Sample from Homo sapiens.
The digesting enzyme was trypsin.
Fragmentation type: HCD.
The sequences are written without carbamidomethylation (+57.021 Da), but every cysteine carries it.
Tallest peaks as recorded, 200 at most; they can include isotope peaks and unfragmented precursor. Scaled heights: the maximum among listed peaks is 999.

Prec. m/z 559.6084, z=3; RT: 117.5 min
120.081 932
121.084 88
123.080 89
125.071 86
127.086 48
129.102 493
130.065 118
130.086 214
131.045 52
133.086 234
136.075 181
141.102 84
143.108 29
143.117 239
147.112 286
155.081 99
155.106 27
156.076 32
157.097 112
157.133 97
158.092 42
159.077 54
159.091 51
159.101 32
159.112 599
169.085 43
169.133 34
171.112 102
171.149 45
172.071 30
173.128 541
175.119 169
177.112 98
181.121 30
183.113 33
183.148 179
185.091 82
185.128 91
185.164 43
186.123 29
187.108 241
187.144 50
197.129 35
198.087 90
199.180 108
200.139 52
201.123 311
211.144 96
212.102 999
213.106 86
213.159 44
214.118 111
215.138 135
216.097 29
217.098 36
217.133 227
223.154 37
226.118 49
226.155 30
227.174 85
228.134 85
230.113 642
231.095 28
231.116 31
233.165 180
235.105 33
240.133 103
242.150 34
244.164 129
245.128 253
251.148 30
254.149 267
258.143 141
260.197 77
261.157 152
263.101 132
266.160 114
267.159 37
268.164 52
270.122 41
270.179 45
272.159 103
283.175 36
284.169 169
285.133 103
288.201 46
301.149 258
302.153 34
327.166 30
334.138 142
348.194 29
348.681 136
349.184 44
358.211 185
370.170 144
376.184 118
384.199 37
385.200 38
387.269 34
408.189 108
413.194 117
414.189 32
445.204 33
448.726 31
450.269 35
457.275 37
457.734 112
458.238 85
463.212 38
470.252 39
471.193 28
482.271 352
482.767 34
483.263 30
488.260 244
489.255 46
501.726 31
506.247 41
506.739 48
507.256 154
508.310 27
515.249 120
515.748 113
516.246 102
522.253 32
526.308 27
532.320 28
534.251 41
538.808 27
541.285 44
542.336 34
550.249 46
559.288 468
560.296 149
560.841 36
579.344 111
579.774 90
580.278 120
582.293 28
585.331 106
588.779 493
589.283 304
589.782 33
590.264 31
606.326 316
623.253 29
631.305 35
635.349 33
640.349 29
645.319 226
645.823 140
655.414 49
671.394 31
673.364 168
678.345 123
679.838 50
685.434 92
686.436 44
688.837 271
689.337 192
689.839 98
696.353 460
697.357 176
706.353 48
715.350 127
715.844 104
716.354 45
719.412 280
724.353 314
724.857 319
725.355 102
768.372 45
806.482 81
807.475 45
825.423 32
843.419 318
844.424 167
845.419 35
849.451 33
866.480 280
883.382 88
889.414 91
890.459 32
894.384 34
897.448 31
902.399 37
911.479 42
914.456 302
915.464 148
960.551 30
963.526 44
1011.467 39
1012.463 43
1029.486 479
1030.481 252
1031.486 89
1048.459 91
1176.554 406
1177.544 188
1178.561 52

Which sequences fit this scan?
[Carbamyl]-SVASLFDAFHAGFHK (confidence 0.99)

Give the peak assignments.
F immonium 120.081
F immonium 13C 121.084
y1-H2O 129.102
y1-NH3 130.086
b1 131.045
int. VA-CO 143.117
y1 147.112
int. AS 159.077
int. VA 171.112
int. SL-CO 173.128
int. SL-H2O 183.113
int. SL 201.123
b2-H2O 212.102
b2-H2O 13C 213.106
b2 230.113
b2 13C 231.116
int. LF-CO 233.165
int. FD-CO 235.105
int. VAS-H2O 240.133
int. ASL-H2O 254.149
int. VAS 258.143
int. LF 261.157
int. FD 263.101
y2-H2O 266.160
int. ASL 272.159
y2 284.169
int. FH 285.133
b3 301.149
b3 13C 302.153
int. FDA 334.138
y6++ 348.681
y6++ 13C 349.184
b4-H2O 370.170
int. LFD 376.184
int. FHAG 413.194
y8++ 457.734
y8++ 13C 458.238
y4-H2O 470.252
int. DAFH 471.193
y4 488.260
y9-H2O++ 506.247
y9-NH3++ 506.739
y9++ 515.249
y9++ 13C 515.748
y9++ 13C2 516.246
y10-H2O++ 579.774
y10-H2O++ 13C 580.278
y10++ 588.779
y10++ 13C 589.283
y10++ 13C2 589.782
y11++ 645.319
y11++ 13C 645.823
y12-H2O++ 679.838
y12++ 688.837
y12++ 13C 689.337
y12++ 13C2 689.839
y6 696.353
y6 13C 697.357
y13-H2O++ 715.350
y13++ 724.353
y13++ 13C 724.857
y13++ 13C2 725.355
y7 843.419
y7 13C 844.424
y8 914.456
y8 13C 915.464
y9-H2O 1011.467
y9-NH3 1012.463
y9 1029.486
y9 13C 1030.481
y9 13C2 1031.486
y10 1176.554

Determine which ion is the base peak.
At m/z 212.102 the ion is b2-H2O, which denotes the first 2 residues (SV), charge 1+ after loss of water.

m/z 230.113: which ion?
The peak at m/z 230.113 belongs to b2, i.e. the first 2 residues (SV), charge 1+.

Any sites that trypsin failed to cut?
Zero missed sites.